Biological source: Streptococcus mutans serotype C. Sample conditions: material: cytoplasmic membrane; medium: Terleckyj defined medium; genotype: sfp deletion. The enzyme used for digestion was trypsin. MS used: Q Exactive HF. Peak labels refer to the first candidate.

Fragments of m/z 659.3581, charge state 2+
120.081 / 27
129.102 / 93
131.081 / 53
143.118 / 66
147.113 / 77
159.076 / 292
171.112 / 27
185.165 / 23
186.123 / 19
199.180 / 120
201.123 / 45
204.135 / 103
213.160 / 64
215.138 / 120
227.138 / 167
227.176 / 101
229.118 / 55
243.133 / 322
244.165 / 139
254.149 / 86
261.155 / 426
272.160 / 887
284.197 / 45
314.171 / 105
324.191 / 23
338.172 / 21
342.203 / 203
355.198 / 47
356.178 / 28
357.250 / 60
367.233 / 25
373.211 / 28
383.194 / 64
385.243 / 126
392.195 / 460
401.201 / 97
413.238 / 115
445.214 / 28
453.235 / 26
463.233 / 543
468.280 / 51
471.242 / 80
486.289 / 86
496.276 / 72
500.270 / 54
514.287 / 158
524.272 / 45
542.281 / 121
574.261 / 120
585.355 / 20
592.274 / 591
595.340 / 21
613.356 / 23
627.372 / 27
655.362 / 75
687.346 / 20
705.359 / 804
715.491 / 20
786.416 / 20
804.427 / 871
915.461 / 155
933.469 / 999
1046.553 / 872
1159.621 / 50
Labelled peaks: 933.469 (y9) | 272.160 (b3) | 1046.553 (y10) | 804.427 (y8) | 705.359 (y7) | 592.274 (y6) | 463.233 (y5) | 392.195 (y4) | 261.155 (y3) | 243.133 (internal-LE) | 159.076 (b2) | 342.203 (internal-LEV) | 514.287 (b5) | 915.461 (y9-18) | 244.165 (a3) | 385.243 (b4) | 574.261 (y6-18) | 199.180 (internal-IL-28) | 215.138 (internal-LE-28) | 413.238 (internal-GILE) | 314.171 (internal-IEA) | 204.135 (y2) | 227.176 (internal-IL) | 129.102 (y1-18) | 486.289 (a5) | 254.149 (b3-18) | 471.242 (internal-EVIE) | 147.113 (y1) | 496.276 (b5-18) | 143.118 (internal-GI-28) | 213.160 (internal-VI) | 357.250 (a4) | 229.118 (internal-EV) | 131.081 (a2) | 284.197 (internal-GIL) | 201.123 (internal-EV-28) | 445.214 (internal-IEAM) | 171.112 (internal-GI) | 367.233 (b4-18) | 324.191 (internal-LEV-18) | 185.165 (internal-VI-28) | 613.356 (b6) | 595.340 (b6-18) | 687.346 (y7-18) | 786.416 (y8-18) | 186.123 (y2-18)
Putative IDs: {"TGILEVIEAMGGK": "near certain"}
PTMs: none
Formula: C57H100N14O19S
Calculated monoisotopic mass: 1316.7010 Da
Mass error: +0.5 ppm
Matched intensity: 91%
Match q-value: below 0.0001
Observed mass: 1316.702 Da